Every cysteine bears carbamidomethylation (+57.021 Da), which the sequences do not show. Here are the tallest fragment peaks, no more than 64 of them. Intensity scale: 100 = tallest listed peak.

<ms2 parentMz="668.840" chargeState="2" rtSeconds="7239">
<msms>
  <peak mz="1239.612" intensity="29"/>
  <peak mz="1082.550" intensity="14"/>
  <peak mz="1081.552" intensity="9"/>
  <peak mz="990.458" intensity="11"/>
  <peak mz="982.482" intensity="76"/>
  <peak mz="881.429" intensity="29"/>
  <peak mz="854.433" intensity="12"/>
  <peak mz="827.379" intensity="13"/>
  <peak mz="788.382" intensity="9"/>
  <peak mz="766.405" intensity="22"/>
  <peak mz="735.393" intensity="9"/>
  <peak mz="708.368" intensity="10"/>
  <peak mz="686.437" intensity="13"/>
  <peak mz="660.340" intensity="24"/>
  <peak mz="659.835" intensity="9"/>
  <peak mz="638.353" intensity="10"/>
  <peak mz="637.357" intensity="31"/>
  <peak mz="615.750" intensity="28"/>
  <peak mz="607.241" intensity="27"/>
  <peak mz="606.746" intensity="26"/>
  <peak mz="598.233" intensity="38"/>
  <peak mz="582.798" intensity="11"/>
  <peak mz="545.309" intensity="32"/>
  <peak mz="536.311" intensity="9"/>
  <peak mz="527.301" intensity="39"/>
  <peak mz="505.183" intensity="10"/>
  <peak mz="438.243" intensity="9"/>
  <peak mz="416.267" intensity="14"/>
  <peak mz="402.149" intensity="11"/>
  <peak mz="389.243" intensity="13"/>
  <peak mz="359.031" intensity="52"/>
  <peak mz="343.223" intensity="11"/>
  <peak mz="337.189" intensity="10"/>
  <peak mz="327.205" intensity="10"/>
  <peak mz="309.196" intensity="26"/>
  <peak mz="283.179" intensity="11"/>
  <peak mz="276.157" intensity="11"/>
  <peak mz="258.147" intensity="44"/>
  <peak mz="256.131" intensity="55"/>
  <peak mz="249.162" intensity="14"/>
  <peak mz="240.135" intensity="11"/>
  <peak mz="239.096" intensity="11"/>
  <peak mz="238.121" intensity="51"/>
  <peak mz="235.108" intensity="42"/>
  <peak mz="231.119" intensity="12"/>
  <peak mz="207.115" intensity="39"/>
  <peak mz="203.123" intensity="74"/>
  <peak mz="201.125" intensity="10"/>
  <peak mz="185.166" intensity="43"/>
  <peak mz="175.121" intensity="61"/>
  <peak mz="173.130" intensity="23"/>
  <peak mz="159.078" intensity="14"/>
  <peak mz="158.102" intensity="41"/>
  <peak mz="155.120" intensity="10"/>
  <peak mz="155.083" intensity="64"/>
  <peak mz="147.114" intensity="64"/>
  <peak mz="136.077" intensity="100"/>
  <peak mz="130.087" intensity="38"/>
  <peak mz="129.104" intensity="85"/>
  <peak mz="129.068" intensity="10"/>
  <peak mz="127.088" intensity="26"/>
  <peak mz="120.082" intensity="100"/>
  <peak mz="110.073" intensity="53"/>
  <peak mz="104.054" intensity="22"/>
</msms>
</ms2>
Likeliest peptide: PGTVTDETFLEK
P(correct): 99%
Also possible: none in contention
Mods: none
Chemical formula: C59H93N13O22
Calculated mass: 1335.6558 Da
Share of listed intensity explained: 43%
Bonds covered: 11 of 11
Protein: Unconventional myosin-Ib (MYO1B, O43795)
Organism: Homo sapiens
Observed mass: 1335.665 Da
Residues the ladder does not order: none
Annotation: 120.082 is F immonium | 127.088 is a2 | 129.104 is y1-H2O | 130.087 is y1-NH3 | 147.114 is y1 | 155.083 is b2 | 238.121 is b3-H2O | 256.131 is b3 | 258.147 is y2-H2O | 276.157 is y2 | 337.189 is b4-H2O | 389.243 is y3 | 438.243 is b5-H2O | 536.311 is y4 | 582.798 is y10-H2O++ | 637.357 is y5 | 659.835 is p-H2O++ | 766.405 is y6 | 881.429 is y7 | 982.482 is y8 | 1081.552 is y9 | 1239.612 is y11

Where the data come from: organism=Homo sapiens. Sample details: material: cell line. Enzymatic digestion was performed using trypsin. Fragmentation method: HCD.